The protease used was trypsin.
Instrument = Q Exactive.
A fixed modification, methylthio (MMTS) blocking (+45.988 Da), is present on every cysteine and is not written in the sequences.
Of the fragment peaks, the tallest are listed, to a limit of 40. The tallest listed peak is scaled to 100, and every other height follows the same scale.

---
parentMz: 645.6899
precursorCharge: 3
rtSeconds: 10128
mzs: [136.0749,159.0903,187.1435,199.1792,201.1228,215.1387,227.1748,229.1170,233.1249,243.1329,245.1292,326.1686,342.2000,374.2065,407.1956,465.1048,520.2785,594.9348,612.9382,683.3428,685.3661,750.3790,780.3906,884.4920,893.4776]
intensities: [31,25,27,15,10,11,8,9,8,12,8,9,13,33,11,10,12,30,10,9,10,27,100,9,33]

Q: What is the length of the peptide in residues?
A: Number of residues: 16.

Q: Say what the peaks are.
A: 407.1956 (y3 +MEK), 520.2785 (y4 +L), 683.3428 (y5 +Y), 780.3906 (y6 +P), 893.4776 (y7 +L), 227.1748 (b2 +LL), 342.2000 (b3 +D), 685.3661 (b6 +IET), 199.1792 (a2), 201.1228 (int. LD-CO), 215.1387 (int. IE-CO), 229.1170 (int. LD), 243.1329 (int. IE), 245.1292 (int. PF), 374.2065 (int. LPY), 136.0749 (Imm-Y)

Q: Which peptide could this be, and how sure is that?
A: LLDIETPFILPYLMEK [0.99]

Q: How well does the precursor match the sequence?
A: The m/z calculates to 645.6898, so the error is +0.2 ppm.